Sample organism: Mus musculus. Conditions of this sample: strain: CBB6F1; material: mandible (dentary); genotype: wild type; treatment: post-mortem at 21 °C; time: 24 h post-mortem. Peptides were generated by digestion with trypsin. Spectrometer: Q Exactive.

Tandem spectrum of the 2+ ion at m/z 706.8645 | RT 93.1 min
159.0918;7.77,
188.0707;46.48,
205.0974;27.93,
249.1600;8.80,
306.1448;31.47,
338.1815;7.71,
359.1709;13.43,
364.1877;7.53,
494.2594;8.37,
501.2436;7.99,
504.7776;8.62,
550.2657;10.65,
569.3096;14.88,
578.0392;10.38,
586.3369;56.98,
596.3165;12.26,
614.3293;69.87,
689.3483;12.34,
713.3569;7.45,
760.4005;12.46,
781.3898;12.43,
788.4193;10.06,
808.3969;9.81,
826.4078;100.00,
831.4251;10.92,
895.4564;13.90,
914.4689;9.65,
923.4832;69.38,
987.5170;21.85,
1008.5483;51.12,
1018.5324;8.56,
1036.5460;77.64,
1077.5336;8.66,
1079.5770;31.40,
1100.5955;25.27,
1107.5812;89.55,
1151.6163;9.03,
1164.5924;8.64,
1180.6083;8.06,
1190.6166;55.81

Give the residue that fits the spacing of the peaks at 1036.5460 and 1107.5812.
Between the peaks lies a gap of 71.0352, matching alanine (A), for which the residue mass is 71.0371.

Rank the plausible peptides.
LYSLHPDPIATW - 95%

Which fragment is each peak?
159.09 → W immonium
205.10 → y1
249.16 → a2
306.14 → y2
338.18 → int(SLH)
359.17 → y3-H2O
364.19 → b3
494.26 → int(PDPIA)
501.24 → int(YSLH)
569.31 → y5-H2O
586.34 → a5
596.32 → b5-H2O
614.33 → b5
781.39 → y7-H2O
808.40 → b7-H2O
826.41 → b7
1008.55 → a9
1018.53 → b9-H2O
1036.55 → b9
1107.58 → b10
1190.62 → b11-H2O